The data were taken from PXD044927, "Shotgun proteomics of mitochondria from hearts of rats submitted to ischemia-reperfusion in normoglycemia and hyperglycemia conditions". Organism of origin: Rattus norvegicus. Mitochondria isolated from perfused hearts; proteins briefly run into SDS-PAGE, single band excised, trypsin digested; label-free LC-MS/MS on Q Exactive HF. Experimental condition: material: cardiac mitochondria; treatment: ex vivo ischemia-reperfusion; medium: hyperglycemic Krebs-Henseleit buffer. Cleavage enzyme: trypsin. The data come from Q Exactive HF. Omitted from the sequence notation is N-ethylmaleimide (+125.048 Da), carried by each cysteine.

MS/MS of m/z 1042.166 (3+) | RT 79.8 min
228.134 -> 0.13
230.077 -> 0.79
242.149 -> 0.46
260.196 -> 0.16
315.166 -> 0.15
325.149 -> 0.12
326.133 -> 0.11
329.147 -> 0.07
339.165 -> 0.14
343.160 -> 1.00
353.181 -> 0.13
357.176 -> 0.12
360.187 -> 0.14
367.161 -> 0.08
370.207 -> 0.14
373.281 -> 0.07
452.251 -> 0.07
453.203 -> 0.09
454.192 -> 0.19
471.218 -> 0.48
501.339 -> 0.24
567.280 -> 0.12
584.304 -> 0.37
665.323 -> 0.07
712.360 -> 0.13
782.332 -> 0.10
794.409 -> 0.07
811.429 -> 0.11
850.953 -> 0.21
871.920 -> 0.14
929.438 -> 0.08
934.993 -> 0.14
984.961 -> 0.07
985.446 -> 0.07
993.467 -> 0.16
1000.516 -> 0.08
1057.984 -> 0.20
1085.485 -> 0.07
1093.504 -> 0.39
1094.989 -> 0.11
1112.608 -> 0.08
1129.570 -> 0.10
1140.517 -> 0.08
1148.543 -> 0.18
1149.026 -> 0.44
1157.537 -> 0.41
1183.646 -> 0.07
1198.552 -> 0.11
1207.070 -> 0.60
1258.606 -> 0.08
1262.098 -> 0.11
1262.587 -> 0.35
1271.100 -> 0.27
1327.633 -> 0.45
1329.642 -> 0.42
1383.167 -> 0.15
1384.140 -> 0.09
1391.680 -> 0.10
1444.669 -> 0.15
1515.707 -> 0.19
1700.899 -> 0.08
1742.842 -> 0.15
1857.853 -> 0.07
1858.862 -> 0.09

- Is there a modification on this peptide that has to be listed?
  None.

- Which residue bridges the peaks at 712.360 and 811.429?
  Difference 99.069, in line with valine (V) (residue mass 99.068).

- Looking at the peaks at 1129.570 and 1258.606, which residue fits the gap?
  Spacing 129.036 -> glutamate (E), residue mass 129.043.

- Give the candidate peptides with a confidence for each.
  1. NDLQLQVQAEQDNLADAEERCDQLIK | high

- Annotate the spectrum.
  260.196 y_2, 373.281 y_3, 501.339 y_4, 1000.516 y_7, 1129.570 y_8, 1258.606 y_9, 1329.642 y_10, 665.323 y_10(2+), 1444.669 y_11, 1515.707 y_12, 1742.842 y_14, 871.920 y_14(2+), 1857.853 y_15, 929.438 y_15(2+), 993.467 y_16(2+), 1057.984 y_17(2+), 1093.504 y_18(2+), 1157.537 y_19(2+), 1207.070 y_20(2+), 1271.100 y_21(2+), 1327.633 y_22(2+), 1391.680 y_23(2+), 230.077 b_2, 343.160 b_3, 471.218 b_4, 584.304 b_5, 712.360 b_6, 811.429 b_7, 1149.026 y_19-NH3(2+), 1198.552 y_20-NH3(2+), 1262.098 y_21-H2O(2+), 1262.587 y_21-NH3(2+), 1383.167 y_23-NH3(2+), 325.149 b_3-H2O, 326.133 b_3-NH3, 453.203 b_4-H2O, 454.192 b_4-NH3, 567.280 b_5-NH3, 794.409 b_7-NH3, 315.166 a_3, 228.134 int QV, 242.149 int LQ, 329.147 int QAE, 357.176 int DLQ, 370.207 int QLQ, 1858.862 y_15+i

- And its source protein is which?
  Myosin-6 (Myh6, P02563), residues 886 to 911; it is shared, with other genes numbering 3.